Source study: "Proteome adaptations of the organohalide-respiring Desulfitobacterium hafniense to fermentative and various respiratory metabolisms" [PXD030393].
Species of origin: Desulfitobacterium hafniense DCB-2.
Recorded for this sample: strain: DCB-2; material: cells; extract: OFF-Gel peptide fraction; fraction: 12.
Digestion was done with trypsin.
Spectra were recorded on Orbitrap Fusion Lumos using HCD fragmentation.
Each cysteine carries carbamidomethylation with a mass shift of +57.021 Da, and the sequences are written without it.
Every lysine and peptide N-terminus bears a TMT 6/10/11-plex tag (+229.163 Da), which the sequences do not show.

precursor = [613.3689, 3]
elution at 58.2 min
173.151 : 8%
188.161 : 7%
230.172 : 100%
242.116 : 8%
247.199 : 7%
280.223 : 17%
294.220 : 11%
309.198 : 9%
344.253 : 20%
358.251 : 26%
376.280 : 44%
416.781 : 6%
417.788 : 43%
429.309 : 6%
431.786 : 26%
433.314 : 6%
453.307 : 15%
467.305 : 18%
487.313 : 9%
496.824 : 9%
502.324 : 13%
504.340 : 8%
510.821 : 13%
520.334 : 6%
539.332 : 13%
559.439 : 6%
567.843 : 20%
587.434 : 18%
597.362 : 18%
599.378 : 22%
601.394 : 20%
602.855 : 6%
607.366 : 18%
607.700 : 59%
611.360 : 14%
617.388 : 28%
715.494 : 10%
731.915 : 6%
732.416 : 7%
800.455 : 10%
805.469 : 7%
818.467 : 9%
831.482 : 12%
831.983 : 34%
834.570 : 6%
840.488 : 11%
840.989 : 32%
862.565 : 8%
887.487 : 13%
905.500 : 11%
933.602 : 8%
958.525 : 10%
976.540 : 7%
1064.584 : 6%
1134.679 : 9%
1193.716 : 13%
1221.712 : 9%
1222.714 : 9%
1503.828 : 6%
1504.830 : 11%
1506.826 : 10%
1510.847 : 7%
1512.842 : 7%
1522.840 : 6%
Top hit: KQFASGGSP(ox)QK
Confidence: fair
Precursor neutral mass: 1837.085 Da
Assignments: [(230.172, "cleaved tag"), (242.116, "int P(ox)Q"), (294.220, "b1++"), (309.198, "y3++"), (358.251, "b2++"), (376.280, "y1"), (431.786, "b3++"), (467.305, "b4++"), (487.313, "y2-NH3"), (504.340, "y2"), (510.821, "b5++"), (539.332, "b6++"), (559.439, "a1"), (567.843, "b7++"), (587.434, "b1"), (599.378, "y3-H2O"), (607.366, "parent-H2O+++"), (607.700, "parent-NH3+++"), (611.360, "b8++"), (617.388, "y3"), (715.494, "b2"), (731.915, "b10++"), (732.416, "b10++ M+1"), (800.455, "y6-H2O"), (818.467, "y6"), (834.570, "a3"), (862.565, "b3"), (887.487, "y7-H2O"), (905.500, "y7"), (933.602, "b4"), (958.525, "y8-H2O"), (976.540, "y8"), (1134.679, "b7"), (1193.716, "a8"), (1221.712, "b8"), (1222.714, "b8 M+1")]